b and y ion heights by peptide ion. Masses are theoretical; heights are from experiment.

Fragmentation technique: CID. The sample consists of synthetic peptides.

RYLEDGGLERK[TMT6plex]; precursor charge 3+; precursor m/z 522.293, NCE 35
217.13 10 b3^2
266.69 60 y2^2
331.21 20 y3^2
339.17 40 b5^2
367.68 10 b6^2
376.28 110 y1
387.76 10 y4^2
396.19 20 b7^2
416.27 30 y5^2
433.26 40 b3
444.78 999 y6^2
452.73 40 b8^2
502.29 110 y7^2
562.30 40 b4
566.81 20 y8^2
595.30 400 b10^2
623.35 50 y9^2
661.42 10 y3
677.33 340 b5
704.89 250 y10^2
734.35 20 b6
791.37 50 b7
888.55 20 y6
904.45 20 b8
1033.49 20 b9

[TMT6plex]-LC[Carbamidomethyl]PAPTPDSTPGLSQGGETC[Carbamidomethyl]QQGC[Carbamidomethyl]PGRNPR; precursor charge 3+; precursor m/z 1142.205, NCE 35
343.25 40 b1
503.28 150 b2
600.34 20 b3
671.37 100 b4
696.39 10 y6
715.82 80 y12^2
808.85 20 y14^2
837.37 20 y15^2
869.48 70 b6
901.39 10 y16^2
913.44 20 y8
944.91 20 y17^2
1001.45 20 y18^2
1029.96 20 y19^2
1078.49 170 y20^2
1081.55 290 b8
1168.59 20 b9
1169.56 10 y10
1172.53 999 y22^2
1230.04 10 y23^2
1269.63 70 b10
1278.57 100 y24^2
1329.59 20 y11
1377.62 220 y26^2
1413.14 70 y27^2
1423.71 10 b12
1430.64 30 y12
1461.66 509 y28^2
1520.20 20 b27^2
1536.79 20 b13
1541.68 200 y29^2
1577.22 30 b28^2
1625.75 50 b29^2
1994.97 10 b18

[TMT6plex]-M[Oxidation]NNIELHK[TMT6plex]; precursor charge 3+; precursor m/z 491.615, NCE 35
257.17 845 y2^2
313.71 538 y3^2
376.28 999 y1
377.21 230 b1
378.23 154 y4^2
513.33 922 y2
549.28 230 b7^2
605.29 230 b3
626.42 384 y3
718.38 230 b4
755.46 230 y4
847.42 461 b5
960.50 230 b6

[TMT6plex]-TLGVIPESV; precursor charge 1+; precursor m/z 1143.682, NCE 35
331.22 10 b1
431.21 20 y4
444.30 50 b2
501.32 220 b3
600.39 519 b4
713.48 999 b5
939.57 120 b7
1026.60 80 b8

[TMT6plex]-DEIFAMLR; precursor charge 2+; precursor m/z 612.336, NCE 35
175.12 60 y1
288.20 30 y2
345.20 360 b1
375.72 20 y6^2
419.24 80 y3
440.24 10 y7^2
474.24 470 b2
490.28 120 y4
587.32 430 b3
637.35 240 y5
734.39 460 b4
750.43 509 y6
805.43 999 b5
879.48 500 y7
936.47 979 b6
1049.55 390 b7

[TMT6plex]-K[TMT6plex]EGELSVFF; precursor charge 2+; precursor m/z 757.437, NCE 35
313.15 80 y2
451.77 370 b4^2
508.31 340 b5^2
551.83 919 b6^2
587.43 310 b1
601.36 999 b7^2
674.90 739 b8^2
716.47 50 b2
741.38 20 y6
773.49 10 b3
902.53 80 b4
1015.62 80 b5
1102.65 100 b6
1201.72 110 b7

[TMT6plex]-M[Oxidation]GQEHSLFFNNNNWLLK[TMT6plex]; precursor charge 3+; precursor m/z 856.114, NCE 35
376.28 735 y1
377.21 176 b1
414.70 88 b5^2
451.79 29 y5^2
458.21 206 b6^2
489.36 646 y2
514.76 235 b7^2
562.29 59 b3
588.29 500 b8^2
602.44 764 y3
661.82 206 b9^2
691.33 206 b4
696.39 147 y9^2
718.85 235 b10^2
769.92 118 y10^2
775.87 411 b11^2
788.52 441 y4
826.46 147 y11^2
828.39 999 b5
832.89 264 b12^2
869.98 29 y12^2
889.91 264 b13^2
902.57 206 y5
915.42 59 b6
938.51 88 y13^2
982.95 353 b14^2
1016.61 206 y6
1028.50 147 b7
1039.49 646 b15^2
1067.06 29 y15^2
1096.03 235 b16^2
1130.65 147 y7
1175.57 235 b8
1244.69 206 y8
1322.64 59 b9
1391.76 118 y9
1538.83 59 y10